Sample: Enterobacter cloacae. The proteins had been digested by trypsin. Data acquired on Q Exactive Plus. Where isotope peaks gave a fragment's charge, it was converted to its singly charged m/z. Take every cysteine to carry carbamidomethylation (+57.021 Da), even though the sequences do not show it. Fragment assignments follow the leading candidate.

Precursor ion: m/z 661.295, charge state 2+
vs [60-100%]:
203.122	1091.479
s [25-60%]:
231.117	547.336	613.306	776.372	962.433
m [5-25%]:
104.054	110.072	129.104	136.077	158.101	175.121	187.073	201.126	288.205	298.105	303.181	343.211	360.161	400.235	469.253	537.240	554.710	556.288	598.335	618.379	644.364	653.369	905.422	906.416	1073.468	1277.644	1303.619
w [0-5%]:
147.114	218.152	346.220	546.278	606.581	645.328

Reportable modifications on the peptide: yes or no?
No modification to report.

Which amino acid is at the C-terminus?
Lysine, K.

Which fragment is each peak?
{"y1": 147.114, "y2": 218.152, "y5": 469.253, "y6": 556.288, "y7": 613.306, "y8": 776.372, "y9": 905.422, "y10": 962.433, "y11": 1091.479, "b2": 231.117, "b3": 360.161, "y1-H2O": 129.104, "y2-NH3": 201.126, "y11-H2O": 1073.468, "y11-H2O++": 537.240, "a2": 203.122, "int. EG": 187.073, "immonium M": 104.054, "immonium H": 110.072, "immonium Y": 136.077}

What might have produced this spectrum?
MVEGEYGSGGHAK
P(correct): 0.99
Close rivals: none